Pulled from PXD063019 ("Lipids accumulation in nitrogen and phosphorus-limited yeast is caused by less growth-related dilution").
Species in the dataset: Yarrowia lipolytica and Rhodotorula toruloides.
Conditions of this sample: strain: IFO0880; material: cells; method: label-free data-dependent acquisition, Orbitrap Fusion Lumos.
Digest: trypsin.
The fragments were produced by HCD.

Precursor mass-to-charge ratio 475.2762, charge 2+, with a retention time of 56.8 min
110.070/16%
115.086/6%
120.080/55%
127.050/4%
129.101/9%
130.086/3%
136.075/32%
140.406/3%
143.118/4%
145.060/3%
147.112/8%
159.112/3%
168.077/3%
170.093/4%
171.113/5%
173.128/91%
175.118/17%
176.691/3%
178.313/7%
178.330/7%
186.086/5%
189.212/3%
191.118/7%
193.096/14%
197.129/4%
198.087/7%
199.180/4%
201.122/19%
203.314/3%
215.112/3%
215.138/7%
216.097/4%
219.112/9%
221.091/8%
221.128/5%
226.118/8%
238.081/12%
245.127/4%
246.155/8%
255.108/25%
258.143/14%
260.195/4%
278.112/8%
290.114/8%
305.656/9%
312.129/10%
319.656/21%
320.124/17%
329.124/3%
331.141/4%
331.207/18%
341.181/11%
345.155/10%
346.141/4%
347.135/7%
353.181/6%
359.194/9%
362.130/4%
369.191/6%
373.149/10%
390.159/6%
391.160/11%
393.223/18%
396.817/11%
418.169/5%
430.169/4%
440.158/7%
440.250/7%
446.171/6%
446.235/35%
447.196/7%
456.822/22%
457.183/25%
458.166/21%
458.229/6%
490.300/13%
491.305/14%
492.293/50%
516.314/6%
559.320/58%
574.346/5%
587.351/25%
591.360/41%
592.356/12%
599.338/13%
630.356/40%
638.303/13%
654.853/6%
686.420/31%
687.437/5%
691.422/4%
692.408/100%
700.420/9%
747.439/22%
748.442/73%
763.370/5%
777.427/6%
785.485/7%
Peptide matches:
#1 SGITVVFAR - likely
#2 SGLTVVFAR - long shot
Precursor neutral mass: 948.538 Da
Peak identities for the leading candidate: {"immonium F": 120.080, "b2-H2O": 127.050, "b2": 145.060, "y1": 175.118, "y2": 246.155, "b3": 258.143, "b4-H2O": 341.181, "b4": 359.194, "y3": 393.223, "b5-H2O": 440.250, "y4": 492.293, "y5": 591.360, "y6": 692.408}